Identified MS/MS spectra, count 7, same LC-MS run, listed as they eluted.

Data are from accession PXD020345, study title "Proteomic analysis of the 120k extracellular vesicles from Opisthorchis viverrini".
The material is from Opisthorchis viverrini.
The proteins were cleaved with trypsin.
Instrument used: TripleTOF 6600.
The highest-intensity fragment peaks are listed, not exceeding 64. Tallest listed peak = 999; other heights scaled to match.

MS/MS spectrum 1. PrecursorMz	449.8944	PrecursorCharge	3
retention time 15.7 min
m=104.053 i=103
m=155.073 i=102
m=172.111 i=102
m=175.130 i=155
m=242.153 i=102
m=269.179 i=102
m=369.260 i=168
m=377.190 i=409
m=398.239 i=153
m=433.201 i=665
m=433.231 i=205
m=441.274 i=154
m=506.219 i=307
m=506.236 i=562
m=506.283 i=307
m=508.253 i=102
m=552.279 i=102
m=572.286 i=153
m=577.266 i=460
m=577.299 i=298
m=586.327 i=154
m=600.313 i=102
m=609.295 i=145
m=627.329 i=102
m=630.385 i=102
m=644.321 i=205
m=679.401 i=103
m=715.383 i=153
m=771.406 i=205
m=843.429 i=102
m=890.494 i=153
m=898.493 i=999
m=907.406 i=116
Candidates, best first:
- AKQLSDQAEAMR (good, 90%)
Bond coverage: 4 of 11 | Residues the ladder does not order: A1-L4, S5-Q7, A10-R12
Explained peaks:
m=104.053 i=103 <M immonium>
m=155.073 i=102 <unassigned>
m=172.111 i=102 <unassigned>
m=175.130 i=155 <unassigned>
m=242.153 i=102 <unassigned>
m=269.179 i=102 <unassigned>
m=369.260 i=168 <unassigned>
m=377.190 i=409 <y3+>
m=398.239 i=153 <unassigned>
m=433.201 i=665 <unassigned>
m=433.231 i=205 <unassigned>
m=441.274 i=154 <b4+>
m=506.219 i=307 <unassigned>
m=506.236 i=562 <y4+>
m=506.283 i=307 <unassigned>
m=508.253 i=102 <unassigned>
m=552.279 i=102 <unassigned>
m=572.286 i=153 <unassigned>
m=577.266 i=460 <y5+>
m=577.299 i=298 <unassigned>
m=586.327 i=154 <unassigned>
m=600.313 i=102 <unassigned>
m=609.295 i=145 <unassigned>
m=627.329 i=102 <unassigned>
m=630.385 i=102 <unassigned>
m=644.321 i=205 <unassigned>
m=679.401 i=103 <unassigned>
m=715.383 i=153 <unassigned>
m=771.406 i=205 <b7+>
m=843.429 i=102 <unassigned>
m=890.494 i=153 <unassigned>
m=898.493 i=999 <unassigned>
m=907.406 i=116 <y8+>

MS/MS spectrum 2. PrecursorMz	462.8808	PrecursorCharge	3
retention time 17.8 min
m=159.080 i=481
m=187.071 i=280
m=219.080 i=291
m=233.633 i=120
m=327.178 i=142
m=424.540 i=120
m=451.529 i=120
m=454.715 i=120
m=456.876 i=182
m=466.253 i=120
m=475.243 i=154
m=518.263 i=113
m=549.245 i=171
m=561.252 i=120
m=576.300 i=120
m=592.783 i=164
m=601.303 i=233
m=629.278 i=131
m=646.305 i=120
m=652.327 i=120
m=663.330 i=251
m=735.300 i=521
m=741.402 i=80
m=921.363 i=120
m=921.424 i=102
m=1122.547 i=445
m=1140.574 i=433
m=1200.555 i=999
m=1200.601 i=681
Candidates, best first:
- DAGGYRDWPHGR (good, 90%)
Bond coverage: 4 of 11 | Residues the ladder does not order: G3-D7, P9-R12
Explained peaks:
m=159.080 i=481 <unassigned>
m=187.071 i=280 <b2+>
m=219.080 i=291 <unassigned>
m=233.633 i=120 <y4++>
m=327.178 i=142 <unassigned>
m=424.540 i=120 <y11+++>
m=451.529 i=120 <unassigned>
m=454.715 i=120 <unassigned>
m=456.876 i=182 <p-H2O+++>
m=466.253 i=120 <y4+>
m=475.243 i=154 <unassigned>
m=518.263 i=113 <unassigned>
m=549.245 i=171 <unassigned>
m=561.252 i=120 <unassigned>
m=576.300 i=120 <unassigned>
m=592.783 i=164 <unassigned>
m=601.303 i=233 <unassigned>
m=629.278 i=131 <unassigned>
m=646.305 i=120 <unassigned>
m=652.327 i=120 <y5+>
m=663.330 i=251 <unassigned>
m=735.300 i=521 <b7+>
m=741.402 i=80 <unassigned>
m=921.363 i=120 <unassigned>
m=921.424 i=102 <unassigned>
m=1122.547 i=445 <unassigned>
m=1140.574 i=433 <unassigned>
m=1200.555 i=999 <y10+>
m=1200.601 i=681 <unassigned>

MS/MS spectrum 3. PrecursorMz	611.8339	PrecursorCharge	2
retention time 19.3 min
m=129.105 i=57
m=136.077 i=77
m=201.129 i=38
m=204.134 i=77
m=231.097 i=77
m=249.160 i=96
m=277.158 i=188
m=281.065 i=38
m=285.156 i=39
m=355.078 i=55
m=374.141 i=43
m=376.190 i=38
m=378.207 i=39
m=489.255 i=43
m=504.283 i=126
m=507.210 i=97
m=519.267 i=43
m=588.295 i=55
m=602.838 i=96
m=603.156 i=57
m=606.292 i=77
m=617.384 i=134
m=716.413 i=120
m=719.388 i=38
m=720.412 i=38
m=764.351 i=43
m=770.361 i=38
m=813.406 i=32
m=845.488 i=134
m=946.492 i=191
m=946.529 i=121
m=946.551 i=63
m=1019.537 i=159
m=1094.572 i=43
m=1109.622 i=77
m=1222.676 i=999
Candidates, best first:
- LYTEVIGKDGK (good, 90%)
Bond coverage: 4 of 10 | Residues the ladder does not order: L1-Y2, E4-I6, G7-D9, G10-K11
Explained peaks:
m=129.105 i=57 <y1-H2O+>
m=136.077 i=77 <Y immonium>
m=201.129 i=38 <unassigned>
m=204.134 i=77 <y2+>
m=231.097 i=77 <unassigned>
m=249.160 i=96 <a2+>
m=277.158 i=188 <b2+>
m=281.065 i=38 <unassigned>
m=285.156 i=39 <unassigned>
m=355.078 i=55 <unassigned>
m=374.141 i=43 <unassigned>
m=376.190 i=38 <unassigned>
m=378.207 i=39 <b3+>
m=489.255 i=43 <unassigned>
m=504.283 i=126 <y5+>
m=507.210 i=97 <unassigned>
m=519.267 i=43 <unassigned>
m=588.295 i=55 <b5-H2O+>
m=602.838 i=96 <p-H2O++>
m=603.156 i=57 <unassigned>
m=606.292 i=77 <unassigned>
m=617.384 i=134 <unassigned>
m=716.413 i=120 <unassigned>
m=719.388 i=38 <b6+>
m=720.412 i=38 <unassigned>
m=764.351 i=43 <unassigned>
m=770.361 i=38 <unassigned>
m=813.406 i=32 <unassigned>
m=845.488 i=134 <y8+>
m=946.492 i=191 <unassigned>
m=946.529 i=121 <y9+>
m=946.551 i=63 <unassigned>
m=1019.537 i=159 <b9+>
m=1094.572 i=43 <unassigned>
m=1109.622 i=77 <unassigned>
m=1222.676 i=999 <p+>

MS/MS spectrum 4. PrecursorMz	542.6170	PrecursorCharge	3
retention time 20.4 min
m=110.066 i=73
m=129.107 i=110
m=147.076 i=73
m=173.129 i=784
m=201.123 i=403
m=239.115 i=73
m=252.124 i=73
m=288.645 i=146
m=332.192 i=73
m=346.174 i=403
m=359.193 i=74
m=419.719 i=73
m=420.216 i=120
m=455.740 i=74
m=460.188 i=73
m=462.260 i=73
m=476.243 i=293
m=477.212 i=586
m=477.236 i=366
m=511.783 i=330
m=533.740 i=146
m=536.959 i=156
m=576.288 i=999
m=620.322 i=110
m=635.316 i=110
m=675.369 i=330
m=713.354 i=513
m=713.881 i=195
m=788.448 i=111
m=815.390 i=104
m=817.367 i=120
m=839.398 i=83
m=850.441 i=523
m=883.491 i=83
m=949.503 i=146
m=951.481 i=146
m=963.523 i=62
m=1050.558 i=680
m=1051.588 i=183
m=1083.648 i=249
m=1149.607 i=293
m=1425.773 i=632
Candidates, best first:
- SIGEHKADLVVMGNR (good, 90%)
Bond coverage: 6 of 14 | Protein: UspA domain-containing protein (T265_00316, A0A075A6A0) | Protein positions: 121-135 | Residues the ladder does not order: S1-I2, G3-E4, H5-D8, M12-R15
Explained peaks:
m=110.066 i=73 <unassigned>
m=129.107 i=110 <unassigned>
m=147.076 i=73 <unassigned>
m=173.129 i=784 <a2+>
m=201.123 i=403 <b2+>
m=239.115 i=73 <y4++>
m=252.124 i=73 <unassigned>
m=288.645 i=146 <y5++>
m=332.192 i=73 <unassigned>
m=346.174 i=403 <unassigned>
m=359.193 i=74 <unassigned>
m=419.719 i=73 <unassigned>
m=420.216 i=120 <unassigned>
m=455.740 i=74 <unassigned>
m=460.188 i=73 <y4-NH3+>
m=462.260 i=73 <unassigned>
m=476.243 i=293 <b9++>
m=477.212 i=586 <y4+>
m=477.236 i=366 <unassigned>
m=511.783 i=330 <unassigned>
m=533.740 i=146 <unassigned>
m=536.959 i=156 <unassigned>
m=576.288 i=999 <y5+>
m=620.322 i=110 <y11++>
m=635.316 i=110 <b6-NH3+>
m=675.369 i=330 <y6+>
m=713.354 i=513 <y13++>
m=713.881 i=195 <unassigned>
m=788.448 i=111 <y7+>
m=815.390 i=104 <unassigned>
m=817.367 i=120 <unassigned>
m=839.398 i=83 <unassigned>
m=850.441 i=523 <unassigned>
m=883.491 i=83 <unassigned>
m=949.503 i=146 <unassigned>
m=951.481 i=146 <b9+>
m=963.523 i=62 <unassigned>
m=1050.558 i=680 <b10+>
m=1051.588 i=183 <unassigned>
m=1083.648 i=249 <unassigned>
m=1149.607 i=293 <b11+>
m=1425.773 i=632 <unassigned>

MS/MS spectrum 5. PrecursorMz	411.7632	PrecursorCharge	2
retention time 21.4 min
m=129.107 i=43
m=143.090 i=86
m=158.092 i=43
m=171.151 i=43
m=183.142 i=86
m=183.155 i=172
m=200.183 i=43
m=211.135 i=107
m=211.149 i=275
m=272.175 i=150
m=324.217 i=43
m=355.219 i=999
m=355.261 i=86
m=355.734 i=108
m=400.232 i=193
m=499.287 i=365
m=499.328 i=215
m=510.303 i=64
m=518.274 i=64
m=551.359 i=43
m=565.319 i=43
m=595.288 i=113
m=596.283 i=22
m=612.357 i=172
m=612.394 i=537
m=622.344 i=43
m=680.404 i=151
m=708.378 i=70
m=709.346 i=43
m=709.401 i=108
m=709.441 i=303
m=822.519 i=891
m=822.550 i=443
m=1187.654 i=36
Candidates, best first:
- LPIVQPR (good, 95%)
Bond coverage: 4 of 6 | Residues the ladder does not order: I3-V4, P6-R7
Explained peaks:
m=129.107 i=43 <unassigned>
m=143.090 i=86 <unassigned>
m=158.092 i=43 <y1-NH3+>
m=171.151 i=43 <unassigned>
m=183.142 i=86 <unassigned>
m=183.155 i=172 <unassigned>
m=200.183 i=43 <unassigned>
m=211.135 i=107 <unassigned>
m=211.149 i=275 <b2+>
m=272.175 i=150 <y2+>
m=324.217 i=43 <unassigned>
m=355.219 i=999 <y6++>
m=355.261 i=86 <unassigned>
m=355.734 i=108 <unassigned>
m=400.232 i=193 <y3+>
m=499.287 i=365 <unassigned>
m=499.328 i=215 <unassigned>
m=510.303 i=64 <unassigned>
m=518.274 i=64 <unassigned>
m=551.359 i=43 <b5+>
m=565.319 i=43 <unassigned>
m=595.288 i=113 <unassigned>
m=596.283 i=22 <unassigned>
m=612.357 i=172 <unassigned>
m=612.394 i=537 <y5+>
m=622.344 i=43 <unassigned>
m=680.404 i=151 <unassigned>
m=708.378 i=70 <unassigned>
m=709.346 i=43 <unassigned>
m=709.401 i=108 <unassigned>
m=709.441 i=303 <y6+>
m=822.519 i=891 <unassigned>
m=822.550 i=443 <unassigned>
m=1187.654 i=36 <unassigned>

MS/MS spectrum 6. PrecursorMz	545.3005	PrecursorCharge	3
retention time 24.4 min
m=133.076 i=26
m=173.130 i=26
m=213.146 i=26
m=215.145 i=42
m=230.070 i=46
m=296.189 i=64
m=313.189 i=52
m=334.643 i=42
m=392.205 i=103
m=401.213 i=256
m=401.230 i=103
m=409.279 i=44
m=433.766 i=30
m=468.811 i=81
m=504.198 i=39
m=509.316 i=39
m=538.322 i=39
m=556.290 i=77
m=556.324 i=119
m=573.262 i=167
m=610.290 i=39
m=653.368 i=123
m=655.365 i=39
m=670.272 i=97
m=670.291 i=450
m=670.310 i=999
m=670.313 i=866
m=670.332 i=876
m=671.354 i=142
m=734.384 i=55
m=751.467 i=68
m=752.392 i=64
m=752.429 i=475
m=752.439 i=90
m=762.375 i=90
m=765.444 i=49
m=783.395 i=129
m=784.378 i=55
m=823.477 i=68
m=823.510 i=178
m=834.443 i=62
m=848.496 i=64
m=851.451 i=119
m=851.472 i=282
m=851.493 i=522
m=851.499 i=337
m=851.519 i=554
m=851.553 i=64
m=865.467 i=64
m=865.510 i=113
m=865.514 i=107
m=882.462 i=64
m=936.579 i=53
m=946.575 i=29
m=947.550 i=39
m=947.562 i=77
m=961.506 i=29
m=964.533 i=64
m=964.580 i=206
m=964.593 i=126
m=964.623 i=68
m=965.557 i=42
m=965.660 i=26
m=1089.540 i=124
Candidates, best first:
- VDKNVPVVIPGDPER (good, 90%)
Bond coverage: 6 of 14 | Residues the ladder does not order: V1-P6, G11-D12, P13-R15
Explained peaks:
m=133.076 i=26 <unassigned>
m=173.130 i=26 <unassigned>
m=213.146 i=26 <unassigned>
m=215.145 i=42 <unassigned>
m=230.070 i=46 <unassigned>
m=296.189 i=64 <unassigned>
m=313.189 i=52 <unassigned>
m=334.643 i=42 <unassigned>
m=392.205 i=103 <y7++>
m=401.213 i=256 <y3+>
m=401.230 i=103 <unassigned>
m=409.279 i=44 <internal PVVI>
m=433.766 i=30 <unassigned>
m=468.811 i=81 <unassigned>
m=504.198 i=39 <unassigned>
m=509.316 i=39 <unassigned>
m=538.322 i=39 <unassigned>
m=556.290 i=77 <unassigned>
m=556.324 i=119 <unassigned>
m=573.262 i=167 <y5+>
m=610.290 i=39 <unassigned>
m=653.368 i=123 <b6+>
m=655.365 i=39 <unassigned>
m=670.272 i=97 <unassigned>
m=670.291 i=450 <unassigned>
m=670.310 i=999 <unassigned>
m=670.313 i=866 <y6+>
m=670.332 i=876 <unassigned>
m=671.354 i=142 <unassigned>
m=734.384 i=55 <unassigned>
m=751.467 i=68 <unassigned>
m=752.392 i=64 <unassigned>
m=752.429 i=475 <b7+>
m=752.439 i=90 <unassigned>
m=762.375 i=90 <unassigned>
m=765.444 i=49 <unassigned>
m=783.395 i=129 <y7+>
m=784.378 i=55 <unassigned>
m=823.477 i=68 <unassigned>
m=823.510 i=178 <unassigned>
m=834.443 i=62 <unassigned>
m=848.496 i=64 <unassigned>
m=851.451 i=119 <unassigned>
m=851.472 i=282 <unassigned>
m=851.493 i=522 <unassigned>
m=851.499 i=337 <b8+>
m=851.519 i=554 <unassigned>
m=851.553 i=64 <unassigned>
m=865.467 i=64 <unassigned>
m=865.510 i=113 <unassigned>
m=865.514 i=107 <unassigned>
m=882.462 i=64 <y8+>
m=936.579 i=53 <unassigned>
m=946.575 i=29 <b9-H2O+>
m=947.550 i=39 <b9-NH3+>
m=947.562 i=77 <unassigned>
m=961.506 i=29 <unassigned>
m=964.533 i=64 <unassigned>
m=964.580 i=206 <b9+>
m=964.593 i=126 <unassigned>
m=964.623 i=68 <unassigned>
m=965.557 i=42 <unassigned>
m=965.660 i=26 <unassigned>
m=1089.540 i=124 <unassigned>

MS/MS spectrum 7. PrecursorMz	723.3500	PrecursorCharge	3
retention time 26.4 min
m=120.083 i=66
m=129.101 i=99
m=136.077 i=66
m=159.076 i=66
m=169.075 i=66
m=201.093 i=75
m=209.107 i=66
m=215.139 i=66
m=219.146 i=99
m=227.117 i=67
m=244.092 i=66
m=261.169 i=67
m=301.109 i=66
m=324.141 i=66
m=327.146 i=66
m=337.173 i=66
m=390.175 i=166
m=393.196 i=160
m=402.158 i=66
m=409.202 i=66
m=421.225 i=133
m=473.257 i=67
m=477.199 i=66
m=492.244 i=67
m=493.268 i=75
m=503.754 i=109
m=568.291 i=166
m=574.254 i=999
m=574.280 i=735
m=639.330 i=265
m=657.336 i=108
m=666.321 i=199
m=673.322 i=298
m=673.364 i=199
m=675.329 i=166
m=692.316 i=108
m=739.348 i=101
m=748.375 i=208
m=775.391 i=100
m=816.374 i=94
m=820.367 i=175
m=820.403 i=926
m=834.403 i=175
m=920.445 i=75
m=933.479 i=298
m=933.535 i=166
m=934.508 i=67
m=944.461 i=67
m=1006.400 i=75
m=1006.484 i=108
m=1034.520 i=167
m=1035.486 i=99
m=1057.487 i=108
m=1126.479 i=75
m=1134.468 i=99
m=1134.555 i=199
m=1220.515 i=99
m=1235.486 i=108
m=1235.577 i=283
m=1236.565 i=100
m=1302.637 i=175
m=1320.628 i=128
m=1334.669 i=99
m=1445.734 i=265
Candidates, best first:
- YKGGQTGAAGDQTLFVPSHAY (good, 90%)
Bond coverage: 7 of 20 | Residues the ladder does not order: Y1-A9, G10-Q12, P17-S18, H19-Y21
Explained peaks:
m=120.083 i=66 <F immonium>
m=129.101 i=99 <unassigned>
m=136.077 i=66 <Y immonium>
m=159.076 i=66 <internal TG>
m=169.075 i=66 <unassigned>
m=201.093 i=75 <unassigned>
m=209.107 i=66 <unassigned>
m=215.139 i=66 <internal TL>
m=219.146 i=99 <unassigned>
m=227.117 i=67 <unassigned>
m=244.092 i=66 <internal DQ>
m=261.169 i=67 <unassigned>
m=301.109 i=66 <unassigned>
m=324.141 i=66 <unassigned>
m=327.146 i=66 <unassigned>
m=337.173 i=66 <y6++>
m=390.175 i=166 <y3+>
m=393.196 i=160 <unassigned>
m=402.158 i=66 <internal GDQT>
m=409.202 i=66 <b9-NH3++>
m=421.225 i=133 <unassigned>
m=473.257 i=67 <unassigned>
m=477.199 i=66 <unassigned>
m=492.244 i=67 <unassigned>
m=493.268 i=75 <unassigned>
m=503.754 i=109 <unassigned>
m=568.291 i=166 <unassigned>
m=574.254 i=999 <y5+>
m=574.280 i=735 <unassigned>
m=639.330 i=265 <unassigned>
m=657.336 i=108 <unassigned>
m=666.321 i=199 <b14-NH3++>
m=673.322 i=298 <y6+>
m=673.364 i=199 <unassigned>
m=675.329 i=166 <unassigned>
m=692.316 i=108 <unassigned>
m=739.348 i=101 <b15-H2O++>
m=748.375 i=208 <b15++>
m=775.391 i=100 <unassigned>
m=816.374 i=94 <unassigned>
m=820.367 i=175 <unassigned>
m=820.403 i=926 <y7+>
m=834.403 i=175 <b9+>
m=920.445 i=75 <unassigned>
m=933.479 i=298 <y8+>
m=933.535 i=166 <unassigned>
m=934.508 i=67 <unassigned>
m=944.461 i=67 <unassigned>
m=1006.400 i=75 <unassigned>
m=1006.484 i=108 <unassigned>
m=1034.520 i=167 <y9+>
m=1035.486 i=99 <unassigned>
m=1057.487 i=108 <unassigned>
m=1126.479 i=75 <unassigned>
m=1134.468 i=99 <unassigned>
m=1134.555 i=199 <unassigned>
m=1220.515 i=99 <unassigned>
m=1235.486 i=108 <unassigned>
m=1235.577 i=283 <b13+>
m=1236.565 i=100 <unassigned>
m=1302.637 i=175 <unassigned>
m=1320.628 i=128 <unassigned>
m=1334.669 i=99 <unassigned>
m=1445.734 i=265 <unassigned>